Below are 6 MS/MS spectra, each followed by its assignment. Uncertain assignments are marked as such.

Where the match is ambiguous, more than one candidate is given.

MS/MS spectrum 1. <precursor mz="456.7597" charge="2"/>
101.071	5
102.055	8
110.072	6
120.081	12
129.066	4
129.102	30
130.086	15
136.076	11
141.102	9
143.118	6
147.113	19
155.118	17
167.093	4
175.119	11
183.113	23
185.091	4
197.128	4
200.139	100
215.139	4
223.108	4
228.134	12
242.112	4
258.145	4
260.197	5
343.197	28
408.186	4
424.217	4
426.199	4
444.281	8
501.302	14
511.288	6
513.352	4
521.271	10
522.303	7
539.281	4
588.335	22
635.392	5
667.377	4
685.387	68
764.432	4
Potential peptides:
#1 NLPSGPSLK, 0.99
Modified residues: none | Monoisotopic mass: 911.5076 Da | Cleavages seen: 6 of 8 | Source protein: DNA-directed RNA polymerase I subunit RPA2 (Polr1b, P70700) | Taxon: Mus musculus | Neutral mass: 911.505 Da | Order not shown by the fragments: N1-L2, P6-S7
Explained peaks: y1-18 at 129.10 | y1-17 at 130.09 | y1 at 147.11 | internal PS at 185.09 | a2 at 200.14 | b2 at 228.13 | internal PSG at 242.11 | y2 at 260.20 | y7^2 at 343.20 | internal PSGPS at 426.20 | y4 at 444.28 | y5 at 501.30 | internal PSGPSL at 539.28 | y6 at 588.34 | y7-18 at 667.38 | y7 at 685.39

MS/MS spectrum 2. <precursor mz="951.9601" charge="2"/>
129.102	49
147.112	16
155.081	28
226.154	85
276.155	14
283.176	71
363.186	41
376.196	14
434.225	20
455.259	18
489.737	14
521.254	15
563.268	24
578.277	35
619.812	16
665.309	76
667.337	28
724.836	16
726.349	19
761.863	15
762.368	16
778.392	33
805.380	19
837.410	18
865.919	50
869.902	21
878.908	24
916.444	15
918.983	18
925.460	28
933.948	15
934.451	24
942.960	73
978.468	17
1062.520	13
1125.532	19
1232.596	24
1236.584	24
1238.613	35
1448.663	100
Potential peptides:
#1 ATGPKPDSSHFISGSASEK, 0.99
Modified residues: none | Monoisotopic mass: 1901.9119 Da | Cleavages seen: 15 of 18 | Source protein: LIM domain only 7 (Lmo7, A0AAQ4VMW3) | Taxon: Mus musculus | Neutral mass: 1901.906 Da | Order not shown by the fragments: P4-K5, P6-D7
Explained peaks: y1-18 at 129.10 | y1 at 147.11 | b2-18 at 155.08 | internal PK at 226.15 | y2 at 276.16 | internal GPK at 283.18 | y3 at 363.19 | y4 at 434.23 | b5 at 455.26 | b10^2 at 489.74 | y5 at 521.25 | b11^2 at 563.27 | y6 at 578.28 | b12^2 at 619.81 | y7 at 665.31 | b7 at 667.34 | y14^2 at 724.84 | b15-18^2 at 726.35 | b16-18^2 at 761.86 | b16-18^2 iso1 at 762.37 | y8 at 778.39 | b17-18^2 at 805.38 | y16^2 at 837.41 | y17^2 at 865.92 | b18-18^2 at 869.90 | b18^2 at 878.91 | y18^2 at 916.44 | y9 at 925.46 | precursor-18^2 at 942.96 | b10 at 978.47 | y10 at 1062.52 | b11 at 1125.53 | y12 at 1236.58 | b12 at 1238.61 | y14 at 1448.66

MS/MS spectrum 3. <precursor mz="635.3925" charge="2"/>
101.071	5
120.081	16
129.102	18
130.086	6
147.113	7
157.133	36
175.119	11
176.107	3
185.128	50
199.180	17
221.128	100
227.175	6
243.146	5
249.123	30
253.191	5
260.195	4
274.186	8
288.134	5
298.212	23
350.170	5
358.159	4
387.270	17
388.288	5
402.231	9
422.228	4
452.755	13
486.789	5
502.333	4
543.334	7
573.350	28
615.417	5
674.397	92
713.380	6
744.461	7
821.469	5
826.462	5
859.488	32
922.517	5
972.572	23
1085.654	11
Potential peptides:
#1 ALLIDELNKLK, 0.99
Modified residues: none | Monoisotopic mass: 1268.7704 Da | Cleavages seen: 9 of 10 | Source protein: Anillin (Anln, Q8K298) | Taxon: Mus musculus | Neutral mass: 1268.770 Da | Order not shown by the fragments: A1-L2
Explained peaks: y1-18 at 129.10 | y1-17 at 130.09 | y1 at 147.11 | a2 at 157.13 | b2 at 185.13 | y2 at 260.20 | b3 at 298.21 | internal IDE at 358.16 | y3 at 388.29 | y8^2 at 486.79 | y4 at 502.33 | y9^2 at 543.33 | y5 at 615.42 | y6 at 744.46 | y7 at 859.49 | y8 at 972.57 | y9 at 1085.65

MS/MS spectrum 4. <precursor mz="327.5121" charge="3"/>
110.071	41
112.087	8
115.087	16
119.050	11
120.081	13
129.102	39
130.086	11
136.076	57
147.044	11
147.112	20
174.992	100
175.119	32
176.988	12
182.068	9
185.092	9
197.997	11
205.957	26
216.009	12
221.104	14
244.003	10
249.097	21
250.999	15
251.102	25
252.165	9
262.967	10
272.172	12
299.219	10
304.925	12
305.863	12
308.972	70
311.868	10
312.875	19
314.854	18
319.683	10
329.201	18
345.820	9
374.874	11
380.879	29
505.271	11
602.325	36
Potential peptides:
#1 LQHPSSGVR, 0.90
Modified residues: none | Monoisotopic mass: 979.5199 Da | Cleavages seen: 3 of 8 | Source protein: OTU domain-containing protein 4 (Otud4, B2RRE7) | Taxon: Mus musculus | Neutral mass: 979.514 Da | Order not shown by the fragments: L1-H3, S5-V8
Explained peaks: immonium H at 110.07 | immonium R-17 at 112.09 | y1 at 175.12 | y5 at 505.27 | y6 at 602.33

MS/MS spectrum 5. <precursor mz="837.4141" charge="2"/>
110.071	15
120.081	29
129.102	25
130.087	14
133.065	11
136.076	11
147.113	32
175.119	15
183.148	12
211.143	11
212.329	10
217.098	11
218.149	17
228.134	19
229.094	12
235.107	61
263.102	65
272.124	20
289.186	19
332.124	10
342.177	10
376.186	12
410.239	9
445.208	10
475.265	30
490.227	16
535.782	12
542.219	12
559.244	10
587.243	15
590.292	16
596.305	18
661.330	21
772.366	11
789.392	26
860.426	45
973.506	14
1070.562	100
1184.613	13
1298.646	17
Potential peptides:
#1 KMETNYQRFTIDK, 0.30
Neutral mass: 1672.814 Da
Explained peaks: immonium F at 120.08 | y1-18 at 129.10 | y1-17 at 130.09 | immonium Y at 136.08 | y1 at 147.11 | b4 at 490.23 | y8^2 at 535.78 | b5-17 at 587.24 | y8 at 1070.56 | y9 at 1184.61

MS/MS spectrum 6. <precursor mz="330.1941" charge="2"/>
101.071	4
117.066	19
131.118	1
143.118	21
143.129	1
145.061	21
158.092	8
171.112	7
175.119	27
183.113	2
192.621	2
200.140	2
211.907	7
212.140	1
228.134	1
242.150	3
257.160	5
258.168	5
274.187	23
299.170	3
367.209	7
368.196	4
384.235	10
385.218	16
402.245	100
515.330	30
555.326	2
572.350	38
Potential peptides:
#1 GLAGSVR, 0.80
Neutral mass: 658.374 Da
Explained peaks: a2 at 143.12 | y1-17 at 158.09 | b2 at 171.11 | y1 at 175.12 | b3 at 242.15 | y2-17 at 257.16 | y2 at 274.19 | b4 at 299.17 | b5-18 at 368.20

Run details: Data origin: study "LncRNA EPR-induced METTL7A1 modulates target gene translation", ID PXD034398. Species sampled: Mus musculus. The study examines how the lncRNA EPR induces Mettl7a1 in mouse mammary gland cells and what METTL7A1 does in the cytoplasm. Mass spectrometry identified proteins co-purifying with FLAG-tagged METTL7A1 in NMuMG cells compared with mock cells, pointing to translation initiation factors and RNA-binding proteins. The digestion used trypsin. Data acquired on Q Exactive.